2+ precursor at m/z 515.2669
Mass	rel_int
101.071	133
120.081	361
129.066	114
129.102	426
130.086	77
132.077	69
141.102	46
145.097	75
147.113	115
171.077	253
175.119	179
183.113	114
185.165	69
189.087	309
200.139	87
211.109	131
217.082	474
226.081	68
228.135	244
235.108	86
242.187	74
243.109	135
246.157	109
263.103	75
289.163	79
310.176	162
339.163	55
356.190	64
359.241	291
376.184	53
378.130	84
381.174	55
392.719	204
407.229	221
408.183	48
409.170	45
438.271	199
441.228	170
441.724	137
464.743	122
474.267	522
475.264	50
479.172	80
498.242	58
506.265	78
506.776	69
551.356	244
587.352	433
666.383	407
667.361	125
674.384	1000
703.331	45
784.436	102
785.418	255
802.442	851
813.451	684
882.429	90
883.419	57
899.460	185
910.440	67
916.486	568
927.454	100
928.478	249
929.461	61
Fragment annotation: 147.113 = y1 +K | 310.176 = y2 +Y | 438.271 = y3 +K | 551.356 = y4 +I | 666.383 = y5 +D | 813.451 = y6 +F | 407.229 = y6(2+) | 928.478 = y7 +D | 464.743 = y7(2+) | 217.082 = b2 +TD | 479.172 = b4 +FD | 883.419 = b7 +IKY | 129.102 = y1-18 | 130.086 = y1-17 | 703.331 = b6-17 | 189.087 = a2 | 506.265 = precursor-18(2+) | 376.184 = int(FDI) | 378.130 = int(DFD) | 120.081 = imm F
Leading candidate: TDFDIKYK
Confidence: 99%
Lower-ranked matches: none found
Calculated monoisotopic mass: 1028.5179 Da
Mass error: +1.3 ppm
Matched intensity: 36%
Bonds covered: 7 of 7
From protein: YceI family protein (Celly_0543, F0RA49)
Residues: 154-161
Neutral mass: 1028.519 Da

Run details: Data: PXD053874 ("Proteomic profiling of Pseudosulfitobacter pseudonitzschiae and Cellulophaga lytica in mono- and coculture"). The study's record names Cellulophaga lytica and Pseudosulfitobacter pseudonitzschiae. Sample details: material: cells from agar colonies; medium: RMAR agar (1.2% agar). Proteins were digested with trypsin. The measurements used Orbitrap Exploris 480 as the mass spectrometer and HCD for fragmentation.